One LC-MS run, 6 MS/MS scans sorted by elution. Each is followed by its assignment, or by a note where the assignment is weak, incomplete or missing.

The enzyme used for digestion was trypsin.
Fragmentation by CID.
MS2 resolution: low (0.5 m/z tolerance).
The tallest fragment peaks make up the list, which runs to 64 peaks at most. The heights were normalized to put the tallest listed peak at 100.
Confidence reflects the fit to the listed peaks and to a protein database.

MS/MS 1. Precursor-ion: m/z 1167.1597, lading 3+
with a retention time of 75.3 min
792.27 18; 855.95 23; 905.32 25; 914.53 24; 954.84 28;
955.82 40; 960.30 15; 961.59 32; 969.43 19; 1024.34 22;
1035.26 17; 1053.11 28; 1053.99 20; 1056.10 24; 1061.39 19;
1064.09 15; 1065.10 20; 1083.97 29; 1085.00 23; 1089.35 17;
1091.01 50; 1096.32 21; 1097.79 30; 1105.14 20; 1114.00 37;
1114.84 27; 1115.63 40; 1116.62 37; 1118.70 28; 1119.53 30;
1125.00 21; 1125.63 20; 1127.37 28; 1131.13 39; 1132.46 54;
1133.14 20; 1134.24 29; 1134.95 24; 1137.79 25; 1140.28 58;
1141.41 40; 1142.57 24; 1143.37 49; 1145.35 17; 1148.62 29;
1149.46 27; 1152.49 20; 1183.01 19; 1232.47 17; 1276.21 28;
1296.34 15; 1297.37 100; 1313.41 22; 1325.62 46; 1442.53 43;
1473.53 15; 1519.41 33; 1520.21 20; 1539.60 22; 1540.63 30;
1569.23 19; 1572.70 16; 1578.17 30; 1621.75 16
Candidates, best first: {"GTVYPVGQFWEEGC(+57.02)DTC(+57.02)TC(+57.02)TDM(+15.99)EDTVVGLR via the M+1 peak": 0.30}
Measured neutral mass: 3498.457 Da (M+1 peak)
Peak annotations: 1539.60: y26++; 1232.47: b21++; 1115.63: b19-H2O++; 1519.41: b26-H2O++

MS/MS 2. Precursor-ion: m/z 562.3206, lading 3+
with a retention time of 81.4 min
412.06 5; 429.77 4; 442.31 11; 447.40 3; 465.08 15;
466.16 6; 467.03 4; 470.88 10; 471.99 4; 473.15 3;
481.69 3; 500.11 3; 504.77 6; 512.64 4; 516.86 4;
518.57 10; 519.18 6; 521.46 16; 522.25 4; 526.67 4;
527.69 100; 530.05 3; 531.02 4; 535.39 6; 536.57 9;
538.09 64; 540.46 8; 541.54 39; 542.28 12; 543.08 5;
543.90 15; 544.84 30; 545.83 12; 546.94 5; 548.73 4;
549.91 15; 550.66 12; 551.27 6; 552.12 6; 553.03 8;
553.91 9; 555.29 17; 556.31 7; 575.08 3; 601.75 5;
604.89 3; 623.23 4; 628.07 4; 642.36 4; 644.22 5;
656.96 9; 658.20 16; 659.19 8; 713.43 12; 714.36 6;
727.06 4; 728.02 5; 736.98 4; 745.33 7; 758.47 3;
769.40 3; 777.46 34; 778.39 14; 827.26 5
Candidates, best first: {"LTQELEILTDRLQL": 0.99}
Modified residues: none | Error: -0.4 ppm | Cleavages seen: 5 of 13 | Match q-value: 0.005 | Measured neutral mass: 1683.940 Da | Specificity: one end was not made by the enzyme
Peak annotations: 745.33: y6+; 470.88: b8++; 521.46: b9++; 656.96: b11++; 713.43: b12++; 777.46: b13++

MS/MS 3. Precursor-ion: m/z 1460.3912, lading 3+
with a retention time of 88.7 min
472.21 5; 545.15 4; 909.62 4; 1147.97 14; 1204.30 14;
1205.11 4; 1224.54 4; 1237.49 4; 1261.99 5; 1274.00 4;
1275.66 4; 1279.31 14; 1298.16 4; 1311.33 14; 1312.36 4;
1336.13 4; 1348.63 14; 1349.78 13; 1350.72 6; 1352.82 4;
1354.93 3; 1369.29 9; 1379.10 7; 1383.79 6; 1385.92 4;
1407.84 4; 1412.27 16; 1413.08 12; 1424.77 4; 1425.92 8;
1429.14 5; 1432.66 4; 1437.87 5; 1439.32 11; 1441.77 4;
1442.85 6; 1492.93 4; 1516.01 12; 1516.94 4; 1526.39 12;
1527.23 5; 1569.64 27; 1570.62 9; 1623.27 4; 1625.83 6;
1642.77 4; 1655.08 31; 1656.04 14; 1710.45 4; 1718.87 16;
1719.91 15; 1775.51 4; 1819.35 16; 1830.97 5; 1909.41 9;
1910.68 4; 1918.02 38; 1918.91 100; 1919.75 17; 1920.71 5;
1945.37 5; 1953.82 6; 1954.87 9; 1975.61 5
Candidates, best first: {"TQSNLPTSLEGLSNLSDVDLSC(+57.02)NDLTRVPEC(+57.02)LYTLPSLR via the M+1 peak": 0.40}
Measured neutral mass: 4378.152 Da (M+1 peak)
Peak annotations: 472.21: y4+; 1348.63: y11+; 909.62: y15++; 1147.97: y19++; 1204.30: y20++; 1311.33: y22++; 1412.27: y24++; 1569.64: y27++; 1718.87: y30++; 1775.51: y31++; 1819.35: y32++; 1918.02: y34++; 1279.31: y34+++; 1354.93: y36+++; 1383.79: y37+++; 1442.85: b14+; 1642.77: b16+; 1516.01: b28++; 1224.54: b12-NH3+; 1424.77: b14-H2O+; 1954.87: b19-NH3+; 1379.10: b26-H2O++; 1909.41: y34-NH3++ or y34-H2O++; 1349.78: y11+ iso1

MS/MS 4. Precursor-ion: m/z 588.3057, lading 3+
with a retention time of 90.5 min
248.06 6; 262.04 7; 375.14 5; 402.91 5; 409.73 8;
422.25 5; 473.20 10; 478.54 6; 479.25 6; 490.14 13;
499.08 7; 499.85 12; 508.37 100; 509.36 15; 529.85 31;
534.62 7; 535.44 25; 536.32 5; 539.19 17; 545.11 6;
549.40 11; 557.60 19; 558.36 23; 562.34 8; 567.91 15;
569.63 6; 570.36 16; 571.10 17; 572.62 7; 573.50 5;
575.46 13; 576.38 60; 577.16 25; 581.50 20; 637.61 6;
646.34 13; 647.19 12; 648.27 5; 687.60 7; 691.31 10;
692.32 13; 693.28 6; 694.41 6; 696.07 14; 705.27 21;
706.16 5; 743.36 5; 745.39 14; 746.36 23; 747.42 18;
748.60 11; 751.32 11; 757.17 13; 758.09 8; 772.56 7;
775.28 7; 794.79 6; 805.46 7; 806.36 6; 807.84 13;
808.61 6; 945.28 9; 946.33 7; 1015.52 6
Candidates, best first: {"(+57.02)-GSLDTMLGLLQSDLSR": 0.15, "GSLDTM(+57.02)LGLLQSDLSR": 0.15}
Localization is not certain.
Measured neutral mass: 1761.895 Da
Peak annotations (first sequence): 262.04: y2+; 375.14: y3+; 490.14: y4+; 705.27: y6+; 409.73: y7++; 775.28: b7+; 945.28: b9+; 529.85: b10++; 751.32: b14++; 794.79: b15++; 757.17: b7-H2O+; 473.20: b9++ or y4-NH3+; 706.16: y6+ iso1; 758.09: b7-H2O+ iso1

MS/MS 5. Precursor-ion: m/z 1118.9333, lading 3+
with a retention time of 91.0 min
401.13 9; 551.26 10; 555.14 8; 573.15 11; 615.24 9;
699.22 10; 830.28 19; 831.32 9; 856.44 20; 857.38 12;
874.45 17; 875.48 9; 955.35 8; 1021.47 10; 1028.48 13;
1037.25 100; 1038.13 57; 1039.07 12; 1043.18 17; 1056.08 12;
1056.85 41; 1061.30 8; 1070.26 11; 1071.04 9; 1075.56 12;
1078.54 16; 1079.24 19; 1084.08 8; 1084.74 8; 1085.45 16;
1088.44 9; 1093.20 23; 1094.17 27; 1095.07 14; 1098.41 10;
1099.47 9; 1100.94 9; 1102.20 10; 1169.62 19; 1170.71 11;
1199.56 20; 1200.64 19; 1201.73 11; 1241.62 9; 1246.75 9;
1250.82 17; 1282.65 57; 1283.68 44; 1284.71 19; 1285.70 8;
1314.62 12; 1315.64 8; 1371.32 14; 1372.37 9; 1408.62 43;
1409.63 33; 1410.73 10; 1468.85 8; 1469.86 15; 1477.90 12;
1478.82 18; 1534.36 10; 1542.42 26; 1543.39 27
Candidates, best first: {"LRVELLSASSLLPLDSN(+0.98)GSSDPFVQLTLEPR": 0.85}
Modified residues: deamidation on N17 | Error: +1.9 ppm | Cleavages seen: 12 of 30 | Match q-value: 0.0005 | Measured neutral mass: 3353.778 Da
Peak annotations: 401.13: y3+; 615.24: y5+; 856.44: y7+; 955.35: y8+; 1199.56: y10+; 1314.62: y11+; 874.45: y16++; 1037.25: y19++; 1543.39: y29++; 1056.85: b10+; 1169.62: b11+; 1282.65: b12+; 1021.47: b20++; 1078.54: b21++; 1477.90: b28++; 1542.42: b29++; 1468.85: b28-H2O++; 857.38: y7+ iso1; 1170.71: b11+ iso1; 1283.68: b12+ iso1; 1315.64: y11+ iso1

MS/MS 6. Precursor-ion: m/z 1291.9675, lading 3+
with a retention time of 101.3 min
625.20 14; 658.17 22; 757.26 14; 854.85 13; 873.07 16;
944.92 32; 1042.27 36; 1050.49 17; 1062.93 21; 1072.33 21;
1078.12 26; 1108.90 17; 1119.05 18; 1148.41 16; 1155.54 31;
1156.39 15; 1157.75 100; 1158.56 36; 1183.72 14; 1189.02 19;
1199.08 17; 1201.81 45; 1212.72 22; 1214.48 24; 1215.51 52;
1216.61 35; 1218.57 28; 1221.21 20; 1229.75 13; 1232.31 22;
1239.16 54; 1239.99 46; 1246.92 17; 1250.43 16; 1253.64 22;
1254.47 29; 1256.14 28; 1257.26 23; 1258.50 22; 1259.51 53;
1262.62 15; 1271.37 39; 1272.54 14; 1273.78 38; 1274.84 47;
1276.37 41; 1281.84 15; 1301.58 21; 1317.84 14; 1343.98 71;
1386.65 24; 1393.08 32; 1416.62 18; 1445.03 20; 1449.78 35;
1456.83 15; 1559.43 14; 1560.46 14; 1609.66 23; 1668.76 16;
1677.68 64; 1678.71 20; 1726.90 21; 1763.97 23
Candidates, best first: {"GYQGDPSSALLELLDPEQNANFLDHYLDVPVDLSK via the M+1 peak": 0.35, "GYQGDPSSALLELLDPEQN(+0.98)ANFLDHYLDVPVDLSK": 0.20, "GYQGDPSSALLELLDPEQ(+0.98)NANFLDHYLDVPVDLSK": 0.15, "GYQGDPSSALLELLDPEQNAN(+0.98)FLDHYLDVPVDLSK": 0.15}
Measured neutral mass: 3872.881 Da (M+1 peak)
Peak annotations (first sequence): 658.17: y6+; 1108.90: y19++; 1157.75: y20++; 1215.51: y21++; 1271.37: y22++; 1393.08: y24++; 1218.57: b12+; 1050.49: b20++; 1763.97: b32++; 757.26: y7+ or y13++; 1445.03: b26++ or b14+